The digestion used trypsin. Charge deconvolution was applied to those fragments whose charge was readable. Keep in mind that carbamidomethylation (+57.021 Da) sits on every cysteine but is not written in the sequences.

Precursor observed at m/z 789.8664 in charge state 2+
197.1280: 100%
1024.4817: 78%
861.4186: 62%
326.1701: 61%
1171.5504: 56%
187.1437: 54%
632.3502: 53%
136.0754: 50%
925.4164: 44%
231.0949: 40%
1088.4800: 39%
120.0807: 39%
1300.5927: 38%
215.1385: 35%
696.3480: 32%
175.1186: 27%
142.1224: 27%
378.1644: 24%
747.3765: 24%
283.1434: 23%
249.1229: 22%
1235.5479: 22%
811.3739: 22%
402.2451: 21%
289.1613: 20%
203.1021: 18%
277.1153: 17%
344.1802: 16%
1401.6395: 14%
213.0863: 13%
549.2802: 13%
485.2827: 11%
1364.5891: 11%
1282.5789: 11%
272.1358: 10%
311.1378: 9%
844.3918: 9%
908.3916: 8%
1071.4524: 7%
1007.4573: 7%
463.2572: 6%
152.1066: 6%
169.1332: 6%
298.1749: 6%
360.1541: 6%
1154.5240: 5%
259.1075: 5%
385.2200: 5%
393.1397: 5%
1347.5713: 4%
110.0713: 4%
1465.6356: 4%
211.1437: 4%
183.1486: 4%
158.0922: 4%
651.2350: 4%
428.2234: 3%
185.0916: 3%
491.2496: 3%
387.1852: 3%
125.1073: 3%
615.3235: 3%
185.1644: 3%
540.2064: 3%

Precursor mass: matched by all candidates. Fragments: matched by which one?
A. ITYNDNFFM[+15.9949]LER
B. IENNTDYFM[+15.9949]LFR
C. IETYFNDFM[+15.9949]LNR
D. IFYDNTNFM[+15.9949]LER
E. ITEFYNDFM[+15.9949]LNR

E, i.e. ITEFYNDFM[+15.9949]LNR.

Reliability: firm
Marked peaks: 120.0807 = imm(F), 136.0754 = imm(Y), 158.0922 = y1-NH3, 175.1186 = y1, 187.1437 = a2, 197.1280 = b2-H2O, 203.1021 = int. TE-CO, 213.0863 = int. TE-H2O, 215.1385 = b2, 231.0949 = int. TE, 249.1229 = int. EF-CO, 259.1075 = int. EF-H2O, 272.1358 = y2-NH3, 277.1153 = int. EF, 283.1434 = int. FY-CO, 289.1613 = y2, 311.1378 = int. FY, 326.1701 = b3-H2O, 344.1802 = b3, 360.1541 = int. TEF-H2O, 378.1644 = int. TEF, 385.2200 = y3-NH3, 393.1397 = int. YND, 402.2451 = y3, 463.2572 = a4, 485.2827 = y4-CH4SO, 491.2496 = b4, 540.2064 = int. FYND, 549.2802 = y4, 632.3502 = y5-CH4SO, 696.3480 = y5, 747.3765 = y6-CH4SO, 811.3739 = y6, 861.4186 = y7-CH4SO, 908.3916 = y7-NH3, 925.4164 = y7, 1024.4817 = y8-CH4SO, 1071.4524 = y8-NH3, 1088.4800 = y8, 1171.5504 = y9-CH4SO, 1235.5479 = y9, 1300.5927 = y10-CH4SO, 1347.5713 = y10-NH3, 1364.5891 = y10, 1401.6395 = y11-CH4SO, 1465.6356 = y11